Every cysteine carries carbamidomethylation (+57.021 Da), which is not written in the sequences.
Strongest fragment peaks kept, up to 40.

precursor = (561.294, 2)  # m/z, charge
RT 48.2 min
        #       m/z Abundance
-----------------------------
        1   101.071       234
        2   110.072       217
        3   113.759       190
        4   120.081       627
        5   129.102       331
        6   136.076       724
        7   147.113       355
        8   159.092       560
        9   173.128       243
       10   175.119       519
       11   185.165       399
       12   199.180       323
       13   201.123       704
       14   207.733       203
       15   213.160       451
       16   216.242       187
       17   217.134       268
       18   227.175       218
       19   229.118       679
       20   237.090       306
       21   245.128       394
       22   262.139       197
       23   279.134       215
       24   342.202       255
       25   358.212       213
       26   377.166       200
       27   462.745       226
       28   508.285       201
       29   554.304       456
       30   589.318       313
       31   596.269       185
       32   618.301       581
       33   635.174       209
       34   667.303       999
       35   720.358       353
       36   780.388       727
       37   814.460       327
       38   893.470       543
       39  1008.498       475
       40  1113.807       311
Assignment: IDILAEYER (confidence 99%)
Theoretical neutral mass: 1120.5764 Da; Bond coverage: 6 of 8; Protein match: Ribose-5-phosphate isomerase B (rpiB, P9WKD7); Protein positions: 142-150; Taxon: Mycobacterium tuberculosis
Ions assigned: 136.076 (imm. Y); 175.119 (y(1)); 201.123 (a(2)); 229.118 (b(2)); 342.202 (b(3)); 596.269 (y(4)); 667.303 (y(5)); 780.388 (y(6)); 893.470 (y(7)); 1008.498 (y(8))

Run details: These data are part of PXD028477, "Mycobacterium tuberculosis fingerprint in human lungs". Species listed for the study: Homo sapiens and Mycobacterium tuberculosis H37Rv. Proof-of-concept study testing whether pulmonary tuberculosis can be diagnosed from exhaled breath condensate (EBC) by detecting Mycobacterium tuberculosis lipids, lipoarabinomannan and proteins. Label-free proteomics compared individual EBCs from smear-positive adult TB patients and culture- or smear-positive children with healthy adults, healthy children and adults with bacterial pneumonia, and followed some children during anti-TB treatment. Sample conditions: material: exhaled breath condensate; extract: total protein, trypsin digest. Protease used: trypsin. Instrument: Q Exactive HF-X.